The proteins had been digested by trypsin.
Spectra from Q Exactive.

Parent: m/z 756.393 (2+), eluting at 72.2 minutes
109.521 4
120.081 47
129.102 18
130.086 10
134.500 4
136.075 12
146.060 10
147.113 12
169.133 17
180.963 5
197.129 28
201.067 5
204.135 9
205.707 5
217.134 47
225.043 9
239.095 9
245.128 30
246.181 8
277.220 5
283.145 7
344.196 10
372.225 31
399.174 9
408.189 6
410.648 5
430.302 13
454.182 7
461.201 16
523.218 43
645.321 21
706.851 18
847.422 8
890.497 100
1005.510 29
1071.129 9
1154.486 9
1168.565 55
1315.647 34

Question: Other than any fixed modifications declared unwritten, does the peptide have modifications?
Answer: No, nothing to report.

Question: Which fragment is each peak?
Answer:
  120.081 F immonium
  129.102 y1-18
  130.086 y1-17
  136.075 Y immonium
  147.113 y1
  169.133 a2
  197.129 b2
  217.134 int. PF-28
  245.128 int. PF
  246.181 y2
  344.196 b3
  408.189 int. PFY
  430.302 y4
  461.201 int. PSFE
  523.218 int. PFYD
  645.321 int. PSFEAL
  706.851 y12^2+
  890.497 y8
  1005.510 y9
  1315.647 y11

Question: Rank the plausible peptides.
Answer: VPFYDPSFEALVK [99%]

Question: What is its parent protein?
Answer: Regulator of cytoskeleton and endocytosis RVS161 (RVS161, Q5AFE4), residues 198 to 210.

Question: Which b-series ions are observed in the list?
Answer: b2 and b3.